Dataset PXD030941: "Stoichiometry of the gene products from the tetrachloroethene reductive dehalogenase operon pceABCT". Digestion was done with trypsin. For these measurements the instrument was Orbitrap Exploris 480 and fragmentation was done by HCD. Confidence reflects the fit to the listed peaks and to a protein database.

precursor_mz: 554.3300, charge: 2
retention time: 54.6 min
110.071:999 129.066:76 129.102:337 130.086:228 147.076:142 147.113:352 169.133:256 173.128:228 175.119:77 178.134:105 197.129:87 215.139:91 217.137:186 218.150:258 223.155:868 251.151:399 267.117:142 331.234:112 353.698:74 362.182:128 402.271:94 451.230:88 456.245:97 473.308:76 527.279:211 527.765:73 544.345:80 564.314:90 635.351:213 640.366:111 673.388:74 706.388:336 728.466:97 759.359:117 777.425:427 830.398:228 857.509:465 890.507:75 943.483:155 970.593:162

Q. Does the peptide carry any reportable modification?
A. The answer is no.

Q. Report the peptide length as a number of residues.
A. Peptide length = 11 residues.

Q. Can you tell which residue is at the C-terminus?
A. Lysine [K].

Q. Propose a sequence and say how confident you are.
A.
- HIEALAAALAK	99%

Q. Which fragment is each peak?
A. 147.113 [y1 +K]; 218.150 [y2 +A]; 331.234 [y3 +L]; 402.271 [y4 +A]; 473.308 [y5 +A]; 544.345 [y6 +A]; 728.466 [y8 +AL]; 857.509 [y9 +E]; 970.593 [y10 +I]; 251.151 [b2 +HI]; 451.230 [b4 +EA]; 564.314 [b5 +L]; 635.351 [b6 +A]; 706.388 [b7 +A]; 353.698 [b7^2+]; 777.425 [b8 +A]; 890.507 [b9 +L]; 129.102 [y1-H2O]; 130.086 [y1-NH3]; 362.182 [b3-H2O]; 223.155 [a2]; 110.071 [H immonium]

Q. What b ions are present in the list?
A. b2, b4, b5, b6, b7, b8 and b9.

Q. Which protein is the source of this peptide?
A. Methionine synthase (metH, A0A857DLU9), residues 304 to 314.

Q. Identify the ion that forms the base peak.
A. The peak at m/z 110.071 comes from H immonium, that is, the immonium ion of histidine.